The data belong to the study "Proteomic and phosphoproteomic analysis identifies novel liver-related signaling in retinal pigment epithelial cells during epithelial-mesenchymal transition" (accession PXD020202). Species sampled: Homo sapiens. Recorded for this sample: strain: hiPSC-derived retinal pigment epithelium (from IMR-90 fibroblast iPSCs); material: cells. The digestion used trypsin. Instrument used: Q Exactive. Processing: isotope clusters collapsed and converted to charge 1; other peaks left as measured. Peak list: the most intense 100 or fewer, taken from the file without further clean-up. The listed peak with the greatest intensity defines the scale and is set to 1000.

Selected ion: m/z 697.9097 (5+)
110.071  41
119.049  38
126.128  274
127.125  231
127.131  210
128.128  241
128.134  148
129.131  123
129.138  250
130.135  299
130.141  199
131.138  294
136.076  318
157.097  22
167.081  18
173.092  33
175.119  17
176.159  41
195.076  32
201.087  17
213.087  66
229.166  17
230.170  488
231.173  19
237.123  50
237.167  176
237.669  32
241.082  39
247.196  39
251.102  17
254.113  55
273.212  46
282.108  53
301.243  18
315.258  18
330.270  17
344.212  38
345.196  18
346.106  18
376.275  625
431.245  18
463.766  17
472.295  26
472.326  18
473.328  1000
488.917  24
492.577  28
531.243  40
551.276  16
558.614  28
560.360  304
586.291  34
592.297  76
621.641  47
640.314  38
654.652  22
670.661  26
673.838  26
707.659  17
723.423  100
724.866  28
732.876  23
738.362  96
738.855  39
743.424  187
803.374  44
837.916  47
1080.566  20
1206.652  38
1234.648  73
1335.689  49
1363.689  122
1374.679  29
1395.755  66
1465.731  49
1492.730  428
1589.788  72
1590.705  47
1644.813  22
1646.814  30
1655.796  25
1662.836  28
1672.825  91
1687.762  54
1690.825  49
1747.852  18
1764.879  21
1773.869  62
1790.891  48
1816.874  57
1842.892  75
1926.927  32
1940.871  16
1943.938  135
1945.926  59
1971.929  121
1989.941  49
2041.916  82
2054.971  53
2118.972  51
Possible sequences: {"(+229.16)-IERDS(+79.97)REHEEPTTS(+79.97)EM(+15.99)AEETYSPK(+229.16)": "35%", "(+229.16)-IERDS(+79.97)REHEEPTT(+79.97)SEM(+15.99)AEETYSPK(+229.16)": "30%", "(+229.16)-IERDS(+79.97)REHEEPTTSEM(+15.99)AEET(+79.97)YSPK(+229.16)": "10%", "(+229.16)-IERDS(+79.97)REHEEPT(+79.97)TSEM(+15.99)AEETYSPK(+229.16)": "10%"}
Source protein: Insulin-like growth factor-binding protein 5 (IGFBP5, P24593) | Species: Homo sapiens
Ions assigned (best match):
immonium H 110.071
reporter 126.128
reporter 127.125
reporter 127.131
reporter 128.128
reporter 128.134
reporter 129.131
reporter 129.138
reporter 130.135
reporter 130.141
reporter 131.138
immonium Y 136.076
AE-28 internal 173.092
AE internal 201.087
intact tag 230.170
intact tag 13C 231.173
y2(2+) 237.167
y2(2+) 13C 237.669
YS internal 251.102
a1 315.258
y1 376.275
b2 472.295
y2 473.328
y3 560.360
y4 723.423
b4 743.424
b8-98 1234.648
b9-98 1363.689
b10-98 1492.730
b11-98 1589.788
b10 1590.705
b11 1687.762
b12-98 1690.825